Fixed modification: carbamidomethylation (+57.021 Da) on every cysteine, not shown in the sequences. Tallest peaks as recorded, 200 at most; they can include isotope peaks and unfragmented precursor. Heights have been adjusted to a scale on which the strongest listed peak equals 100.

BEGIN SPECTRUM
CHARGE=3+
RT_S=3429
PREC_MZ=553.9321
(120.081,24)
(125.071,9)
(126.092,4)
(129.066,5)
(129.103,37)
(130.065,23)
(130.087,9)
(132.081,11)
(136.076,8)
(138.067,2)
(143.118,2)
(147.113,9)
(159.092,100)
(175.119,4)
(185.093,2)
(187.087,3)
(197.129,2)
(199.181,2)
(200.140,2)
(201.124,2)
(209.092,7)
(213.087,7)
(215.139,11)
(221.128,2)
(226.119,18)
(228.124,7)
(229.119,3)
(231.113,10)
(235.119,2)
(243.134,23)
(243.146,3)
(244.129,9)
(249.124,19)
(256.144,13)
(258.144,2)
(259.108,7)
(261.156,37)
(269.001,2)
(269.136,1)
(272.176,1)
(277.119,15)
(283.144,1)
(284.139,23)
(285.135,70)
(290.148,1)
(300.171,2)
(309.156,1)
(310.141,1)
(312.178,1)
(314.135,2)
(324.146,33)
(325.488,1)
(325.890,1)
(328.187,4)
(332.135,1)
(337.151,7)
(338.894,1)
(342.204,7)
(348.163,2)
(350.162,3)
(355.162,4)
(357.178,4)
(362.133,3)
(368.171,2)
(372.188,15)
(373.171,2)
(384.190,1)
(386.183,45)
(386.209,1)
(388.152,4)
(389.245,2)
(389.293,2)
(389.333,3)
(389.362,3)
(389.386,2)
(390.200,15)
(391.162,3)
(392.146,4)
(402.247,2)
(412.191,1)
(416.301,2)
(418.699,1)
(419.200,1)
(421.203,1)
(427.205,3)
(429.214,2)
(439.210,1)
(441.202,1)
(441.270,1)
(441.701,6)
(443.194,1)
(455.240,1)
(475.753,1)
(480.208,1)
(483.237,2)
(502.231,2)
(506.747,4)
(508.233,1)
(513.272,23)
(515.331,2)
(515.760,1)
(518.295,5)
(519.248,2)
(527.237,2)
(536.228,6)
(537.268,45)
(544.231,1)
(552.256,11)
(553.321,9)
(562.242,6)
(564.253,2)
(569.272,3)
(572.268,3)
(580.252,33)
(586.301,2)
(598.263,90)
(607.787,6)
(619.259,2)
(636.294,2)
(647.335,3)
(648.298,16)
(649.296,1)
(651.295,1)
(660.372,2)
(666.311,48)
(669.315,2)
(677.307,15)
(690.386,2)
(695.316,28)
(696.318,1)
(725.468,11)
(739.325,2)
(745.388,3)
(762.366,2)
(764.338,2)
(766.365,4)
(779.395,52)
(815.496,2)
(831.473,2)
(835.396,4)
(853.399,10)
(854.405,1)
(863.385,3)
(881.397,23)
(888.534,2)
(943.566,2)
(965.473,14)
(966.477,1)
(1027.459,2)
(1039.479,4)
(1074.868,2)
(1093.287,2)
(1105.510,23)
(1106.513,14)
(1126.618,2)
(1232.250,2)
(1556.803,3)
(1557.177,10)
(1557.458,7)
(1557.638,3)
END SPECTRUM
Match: HFTPDPWLEFENK (prob. 99%)
Modified residues: none | Chemical formula: C79H106N18O22 | Monoisotopic mass: 1658.7729 Da | Precursor mass error: +0.9 ppm | Intensity explained: 70% | Bond coverage: 11 of 12 | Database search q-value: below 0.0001 | Stretches of unproven order: H1-F2
Ions assigned:
120.081: F immonium
129.103: y1-H2O
130.087: y1-NH3
147.113: y1
159.092: W immonium
185.093: internal PD-CO
213.087: internal PD
215.139: internal LE-CO
221.128: internal FT-CO
231.113: internal FT-H2O
243.134: internal LE
243.146: y2-H2O
244.129: y2-NH3
249.124: internal FT
256.144: internal PW-CO
259.108: internal EF-H2O
261.156: y2
269.136: y4^2
272.176: internal WL-CO
277.119: internal EF
284.139: internal PW
285.135: b2
300.171: internal WL
310.141: internal PDP
314.135: internal TPD
348.163: b6^2
368.171: b3-H2O
372.188: y3-H2O
373.171: y3-NH3
386.183: b3
390.200: y3
391.162: internal FEN
429.214: internal WLE
441.202: b7^2
455.240: a4
483.237: b4
519.248: internal LEFE
537.268: y4
580.252: b5-H2O
598.263: b5
648.298: y5-H2O
649.296: y5-H2O isotope
666.311: y5
677.307: b6-H2O
695.316: b6
696.318: b6 isotope
762.366: y6-NH3
779.395: y6
853.399: a7
854.405: a7 isotope
863.385: b7-H2O
881.397: b7
965.473: y7
966.477: y7 isotope
1105.510: b9-H2O
1106.513: b9-H2O isotope

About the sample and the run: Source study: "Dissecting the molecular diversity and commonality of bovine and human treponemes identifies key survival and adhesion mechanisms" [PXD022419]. Sample conditions: organism: Treponema phagedenis; material: cell pellet. Protease used: trypsin. Mass spectrometer: Q Exactive.